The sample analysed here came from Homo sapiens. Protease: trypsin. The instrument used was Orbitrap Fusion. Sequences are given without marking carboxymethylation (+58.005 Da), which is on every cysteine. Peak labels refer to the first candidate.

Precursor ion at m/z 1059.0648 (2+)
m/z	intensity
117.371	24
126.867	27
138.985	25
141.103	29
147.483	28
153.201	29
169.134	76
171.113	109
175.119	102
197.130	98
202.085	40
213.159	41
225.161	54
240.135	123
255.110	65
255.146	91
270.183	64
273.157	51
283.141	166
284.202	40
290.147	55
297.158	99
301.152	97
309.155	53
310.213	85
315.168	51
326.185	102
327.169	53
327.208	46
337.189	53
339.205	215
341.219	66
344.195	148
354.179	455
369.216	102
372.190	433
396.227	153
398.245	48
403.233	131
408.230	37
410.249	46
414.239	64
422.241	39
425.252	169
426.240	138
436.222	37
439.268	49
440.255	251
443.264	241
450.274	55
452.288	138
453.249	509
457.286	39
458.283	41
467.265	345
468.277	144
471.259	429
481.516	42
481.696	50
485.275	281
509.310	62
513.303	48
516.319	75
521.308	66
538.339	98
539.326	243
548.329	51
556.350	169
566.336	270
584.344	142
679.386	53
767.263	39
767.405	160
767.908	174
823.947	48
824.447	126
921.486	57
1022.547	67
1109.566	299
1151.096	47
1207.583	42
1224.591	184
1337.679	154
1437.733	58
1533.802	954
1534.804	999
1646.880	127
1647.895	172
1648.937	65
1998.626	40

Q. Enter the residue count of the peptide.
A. 20 residues.

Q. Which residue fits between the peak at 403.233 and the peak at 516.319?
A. For a gap of 113.086, the match is leucine or isoleucine (L/I), with residue mass 113.084.

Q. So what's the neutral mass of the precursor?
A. Take the m/z, subtract 1.00728, multiply what remains by 2, and you get 2116.115 Da.

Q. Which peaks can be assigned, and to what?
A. 169.13 PV-CO internal; 171.11 VA internal; 175.12 y1; 197.13 PV internal; 202.09 b3; 270.18 VAV internal; 273.16 a4; 283.14 b4-H2O; 290.15 y2; 301.15 b4; 310.21 VLP internal; 315.17 GSVA internal; 344.20 a5; 354.18 b5-H2O; 372.19 b5; 403.23 y3; 443.26 a6; 453.25 b6-H2O; 471.26 b6; 516.32 y4; 556.35 a7; 566.34 b7-H2O; 584.34 b7; 679.39 y5; 767.41 y13(2+); 767.91 y13(2+) isotope; 823.95 y14(2+); 921.49 y7; 1109.57 y9; 1224.59 y10; 1337.68 y11; 1533.80 y13; 1534.80 y13 isotope; 1646.88 y14; 1647.90 y14 isotope

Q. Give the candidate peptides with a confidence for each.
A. GGSVAVLPVIDSTNQYLLDR (0.99)

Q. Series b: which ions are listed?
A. b3, b4, b5, b6 and b7.

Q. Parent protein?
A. Bifunctional ligase/repressor BirA (birA, P06709, Escherichia coli), residues 78 to 97.